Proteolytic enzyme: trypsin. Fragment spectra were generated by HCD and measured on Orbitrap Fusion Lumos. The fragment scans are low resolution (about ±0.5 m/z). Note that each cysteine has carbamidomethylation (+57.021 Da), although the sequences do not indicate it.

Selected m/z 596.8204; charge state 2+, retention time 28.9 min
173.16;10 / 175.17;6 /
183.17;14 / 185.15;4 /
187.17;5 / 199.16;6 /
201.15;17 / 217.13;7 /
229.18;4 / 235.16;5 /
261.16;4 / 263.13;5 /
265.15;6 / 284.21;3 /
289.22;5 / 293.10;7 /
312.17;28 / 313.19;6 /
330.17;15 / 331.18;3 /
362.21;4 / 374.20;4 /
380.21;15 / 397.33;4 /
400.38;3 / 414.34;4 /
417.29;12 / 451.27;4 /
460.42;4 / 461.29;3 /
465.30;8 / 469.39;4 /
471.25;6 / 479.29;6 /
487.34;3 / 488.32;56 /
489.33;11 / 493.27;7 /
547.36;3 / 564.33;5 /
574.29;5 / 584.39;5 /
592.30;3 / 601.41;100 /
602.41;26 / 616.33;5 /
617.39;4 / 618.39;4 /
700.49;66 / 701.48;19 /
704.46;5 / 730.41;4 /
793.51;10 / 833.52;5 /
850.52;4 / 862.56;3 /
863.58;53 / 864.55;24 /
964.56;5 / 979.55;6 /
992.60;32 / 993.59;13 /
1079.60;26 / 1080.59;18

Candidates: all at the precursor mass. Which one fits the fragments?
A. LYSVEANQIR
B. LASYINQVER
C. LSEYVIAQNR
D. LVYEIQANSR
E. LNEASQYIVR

Choice C (LSEYVIAQNR). Looking at matched b and y ions, we get 5 for A, 5 for B, 13 for C, 3 for D and 2 for E.

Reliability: 0.99
Labelled peaks: 601.41: y5; 700.49: y6; 488.32: y4; 863.58: y7; 992.60: y8; 312.17: b3-H2O; 1079.60: y9; 602.41: y5 13C; 864.55: y7 13C; 701.48: y6 13C; 1080.59: y9 13C; 201.15: b2; 330.17: b3; 183.17: b2-H2O; 993.59: y8 13C; 417.29: y3; 489.33: y4 13C; 173.16: a2; 465.30: a4; 493.27: b4; 471.25: y4-NH3; 175.17: y1; 289.22: y2; 564.33: a5; 584.39: y5-NH3; 574.29: b5-H2O; 592.30: b5